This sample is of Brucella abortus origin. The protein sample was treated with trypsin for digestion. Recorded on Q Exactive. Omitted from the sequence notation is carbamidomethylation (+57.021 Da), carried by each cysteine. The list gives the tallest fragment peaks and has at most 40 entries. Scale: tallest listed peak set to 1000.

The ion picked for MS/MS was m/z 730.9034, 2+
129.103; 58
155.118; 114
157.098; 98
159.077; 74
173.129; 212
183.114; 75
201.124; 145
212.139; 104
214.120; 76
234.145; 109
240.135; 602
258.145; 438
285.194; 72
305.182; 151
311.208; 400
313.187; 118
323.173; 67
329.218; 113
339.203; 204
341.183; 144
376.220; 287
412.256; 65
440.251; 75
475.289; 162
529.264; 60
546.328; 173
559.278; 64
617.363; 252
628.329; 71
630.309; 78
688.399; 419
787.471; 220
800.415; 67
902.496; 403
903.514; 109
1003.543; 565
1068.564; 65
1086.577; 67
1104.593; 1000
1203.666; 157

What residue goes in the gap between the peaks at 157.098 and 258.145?
The match is threonine (T): gap 101.047, residue mass 101.048.

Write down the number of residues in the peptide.
16 residues in total.

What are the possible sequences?
VGTVTTDVAAAVAASK [firm, 99%]

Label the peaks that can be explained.
234.145 = y2; 305.182 = y3; 376.220 = y4; 475.289 = y5; 546.328 = y6; 617.363 = y7; 688.399 = y8; 787.471 = y9; 902.496 = y10; 1003.543 = y11; 1104.593 = y12; 1203.666 = y13; 157.098 = b2; 258.145 = b3; 1086.577 = y12-H2O; 240.135 = b3-H2O; 339.203 = b4-H2O; 440.251 = b5-H2O; 129.103 = a2; 159.077 = int(GT); 173.129 = int(TV-CO); 183.114 = int(TV-H2O); 201.124 = int(TV); 214.120 = int(AAA); 313.187 = int(VAAA)

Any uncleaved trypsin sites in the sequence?
No missed sites.